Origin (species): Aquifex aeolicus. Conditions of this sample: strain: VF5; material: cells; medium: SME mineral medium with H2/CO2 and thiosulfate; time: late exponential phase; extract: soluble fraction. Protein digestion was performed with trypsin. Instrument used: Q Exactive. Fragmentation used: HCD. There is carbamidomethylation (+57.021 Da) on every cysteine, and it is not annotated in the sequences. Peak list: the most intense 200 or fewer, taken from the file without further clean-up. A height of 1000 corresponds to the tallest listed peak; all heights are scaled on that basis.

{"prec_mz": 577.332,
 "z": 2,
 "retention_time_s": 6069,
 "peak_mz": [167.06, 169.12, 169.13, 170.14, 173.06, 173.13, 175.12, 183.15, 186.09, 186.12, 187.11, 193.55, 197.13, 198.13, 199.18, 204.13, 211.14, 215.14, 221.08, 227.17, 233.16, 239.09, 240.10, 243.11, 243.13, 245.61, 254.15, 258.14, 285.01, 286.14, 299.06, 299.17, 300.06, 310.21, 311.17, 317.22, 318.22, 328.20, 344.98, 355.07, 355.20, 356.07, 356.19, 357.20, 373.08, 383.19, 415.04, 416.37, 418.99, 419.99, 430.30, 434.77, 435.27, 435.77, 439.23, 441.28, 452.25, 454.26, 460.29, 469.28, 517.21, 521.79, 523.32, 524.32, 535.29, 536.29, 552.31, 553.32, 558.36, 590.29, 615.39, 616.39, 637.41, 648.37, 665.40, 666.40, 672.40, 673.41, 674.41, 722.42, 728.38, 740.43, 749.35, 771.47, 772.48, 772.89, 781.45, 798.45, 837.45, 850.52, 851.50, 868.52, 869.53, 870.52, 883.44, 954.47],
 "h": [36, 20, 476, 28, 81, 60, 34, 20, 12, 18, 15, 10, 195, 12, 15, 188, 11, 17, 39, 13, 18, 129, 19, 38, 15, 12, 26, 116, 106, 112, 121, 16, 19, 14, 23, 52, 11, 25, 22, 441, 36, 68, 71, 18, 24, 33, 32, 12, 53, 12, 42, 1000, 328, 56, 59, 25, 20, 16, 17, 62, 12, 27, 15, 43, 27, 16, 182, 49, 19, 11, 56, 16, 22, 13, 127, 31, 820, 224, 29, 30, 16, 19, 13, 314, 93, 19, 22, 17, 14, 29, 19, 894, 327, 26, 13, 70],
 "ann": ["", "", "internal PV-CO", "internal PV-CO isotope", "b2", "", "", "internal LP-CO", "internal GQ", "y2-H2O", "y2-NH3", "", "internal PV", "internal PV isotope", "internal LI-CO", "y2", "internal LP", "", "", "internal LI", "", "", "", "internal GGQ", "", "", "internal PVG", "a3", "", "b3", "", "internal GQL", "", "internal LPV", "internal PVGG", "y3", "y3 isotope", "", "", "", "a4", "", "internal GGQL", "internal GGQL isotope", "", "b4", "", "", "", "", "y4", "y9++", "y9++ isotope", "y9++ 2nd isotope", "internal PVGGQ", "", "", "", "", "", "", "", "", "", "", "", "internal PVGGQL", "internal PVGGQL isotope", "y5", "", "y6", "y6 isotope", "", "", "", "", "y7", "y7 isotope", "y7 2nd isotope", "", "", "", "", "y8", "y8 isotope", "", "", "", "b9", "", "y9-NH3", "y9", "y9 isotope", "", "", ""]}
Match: DGLPVGGQLIGK [very strong]
Intensity explained: 75%
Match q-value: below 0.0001
Source protein: Glutamyl-tRNA(Gln) amidotransferase subunit A (gatA, O66610)
Position in protein: 440-451
Protein's organism: Aquifex aeolicus
Order taken from the database: D1-G2, G11-K12